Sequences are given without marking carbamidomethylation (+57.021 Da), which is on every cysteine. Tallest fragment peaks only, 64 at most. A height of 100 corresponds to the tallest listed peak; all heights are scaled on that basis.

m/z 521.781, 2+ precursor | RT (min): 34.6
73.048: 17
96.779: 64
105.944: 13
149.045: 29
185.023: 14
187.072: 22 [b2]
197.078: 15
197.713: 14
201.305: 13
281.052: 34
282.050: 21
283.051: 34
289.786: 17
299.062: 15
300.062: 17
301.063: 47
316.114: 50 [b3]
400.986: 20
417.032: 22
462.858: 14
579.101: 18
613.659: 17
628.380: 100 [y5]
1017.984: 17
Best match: ADEVPVREK (prob. 90%)
Formula: C44H75N13O16; Theoretical neutral mass: 1041.5455 Da; Bonds covered: 3 of 8; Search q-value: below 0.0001; From protein: DNA-directed RNA polymerase subunit epsilon (rpoY, O31718); Protein positions: 11-19; Taxon: Bacillus subtilis; Neutral mass: 1041.547 Da

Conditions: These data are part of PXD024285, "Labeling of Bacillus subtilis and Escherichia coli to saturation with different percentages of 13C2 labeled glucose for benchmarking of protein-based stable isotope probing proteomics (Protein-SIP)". The study covers Escherichia coli and Bacillus subtilis subsp. subtilis 6051-HGW. Recorded for this sample: strain: ATCC 6051; material: cells; medium: Bacillus minimal medium with glucose; treatment: glucose-2-13C labeling; dose: 0% 13C2 glucose (natural abundance). Digestion protease: trypsin. Measured on Q Exactive Plus (HCD).